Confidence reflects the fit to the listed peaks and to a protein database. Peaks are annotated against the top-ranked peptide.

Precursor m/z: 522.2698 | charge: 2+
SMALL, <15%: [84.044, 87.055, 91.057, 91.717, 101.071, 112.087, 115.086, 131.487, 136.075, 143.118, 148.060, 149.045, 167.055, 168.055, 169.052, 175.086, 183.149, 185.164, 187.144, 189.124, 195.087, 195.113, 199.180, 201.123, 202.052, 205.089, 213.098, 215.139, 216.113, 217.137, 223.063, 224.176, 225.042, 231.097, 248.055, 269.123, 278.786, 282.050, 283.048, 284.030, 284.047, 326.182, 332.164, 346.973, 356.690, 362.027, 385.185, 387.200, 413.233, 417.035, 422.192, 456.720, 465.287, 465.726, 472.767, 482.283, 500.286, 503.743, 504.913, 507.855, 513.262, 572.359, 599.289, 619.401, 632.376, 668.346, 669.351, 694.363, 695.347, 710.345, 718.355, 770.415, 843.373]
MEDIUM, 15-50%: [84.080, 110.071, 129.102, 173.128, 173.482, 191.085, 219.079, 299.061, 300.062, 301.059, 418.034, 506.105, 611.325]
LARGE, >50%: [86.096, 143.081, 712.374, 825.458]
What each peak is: [(189.124, "y2 +GL"), (326.182, "y3 +H"), (482.283, "y4 +R"), (611.325, "y5 +E"), (712.374, "y6 +T"), (356.690, "y6 2+"), (825.458, "y7 +I"), (413.233, "y7 2+"), (219.079, "b2 +SM"), (332.164, "b3 +I"), (718.355, "b6 +TER"), (456.720, "b8 2+ +HG"), (694.363, "y6-H2O"), (695.347, "y6-NH3"), (191.085, "a2"), (513.262, "parent-H2O 2+"), (387.200, "int(TER)"), (500.286, "int(ITER)"), (84.044, "E-H2O immonium"), (86.096, "L/I immonium"), (110.071, "H immonium"), (112.087, "R-NH3 immonium")]
Ranking: {"SMITERHGL": "almost certain"}
Formula: C43H74N14O14S
Mass error: +2.0 ppm
Explained intensity: 42%
Bond coverage: 7 of 8
From protein: Nuclear receptor subfamily 4 group A member 3 (NR4A3, Q92570)
Organism: Homo sapiens

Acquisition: Sample: Homo sapiens. Conditions of this sample: run type: fraction series; strain: SK-N-MC expressing HLA-A*02:01; material: cells; health: Ewing sarcoma; treatment: interferon gamma; dose: 100 IU/mL; time: 24 h; extract: HLA class I peptides (bb7.2 immunoprecipitation); fraction: 5. The spectra come from peptides that were not subjected to protease digestion. Acquisition details: instrument Orbitrap Fusion, fragmentation HCD.